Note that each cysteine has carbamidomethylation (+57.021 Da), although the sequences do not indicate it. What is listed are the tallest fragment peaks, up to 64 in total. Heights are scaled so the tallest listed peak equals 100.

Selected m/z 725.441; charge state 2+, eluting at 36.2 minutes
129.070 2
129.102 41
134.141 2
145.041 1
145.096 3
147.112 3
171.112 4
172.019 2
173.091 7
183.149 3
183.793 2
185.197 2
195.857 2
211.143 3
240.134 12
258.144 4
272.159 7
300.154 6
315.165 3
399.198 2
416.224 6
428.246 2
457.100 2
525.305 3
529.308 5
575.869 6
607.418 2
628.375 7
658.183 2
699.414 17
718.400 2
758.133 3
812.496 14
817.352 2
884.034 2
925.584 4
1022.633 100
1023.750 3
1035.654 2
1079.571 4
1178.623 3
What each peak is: 416.22 [y4] | 529.31 [y5] | 628.38 [y6] | 699.41 [y7] | 812.50 [y8] | 925.58 [y9] | 1022.63 [y10] | 575.87 [y11++] | 171.11 [b2] | 300.15 [b3] | 428.25 [b4] | 525.31 [b5] | 399.20 [y4-NH3] | 272.16 [a3] | 183.15 [internal-PI-CO] | 211.14 [internal-PI] | 240.13 [internal-EK-H2O] | 258.14 [internal-EK] | 315.17 [internal-GEK] | 607.42 [internal-PIIAVL]
Likeliest peptide: LGEKPIIAVLPGSR (prob. 0.99)
Molecular formula: C66H116N18O18
Monoisotopic mass: 1448.8715 Da
Explained intensity: 70%
Source protein: Lipid-A-disaccharide synthase (Fjoh_1427, A5FK15)
Protein's organism: Flavobacterium johnsoniae
Neutral mass: 1448.867 Da
Residues the ladder does not order: L1-G2, P11-R14

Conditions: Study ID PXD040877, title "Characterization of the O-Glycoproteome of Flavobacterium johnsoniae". Sample origin: Flavobacterium johnsoniae UW101. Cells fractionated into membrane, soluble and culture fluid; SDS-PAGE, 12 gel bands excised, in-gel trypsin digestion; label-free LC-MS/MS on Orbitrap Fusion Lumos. Recorded for this sample: strain: UW101; extract: SDS-PAGE gel bands, trypsin digest. For digestion, trypsin was used. Instrument: Orbitrap Fusion Lumos.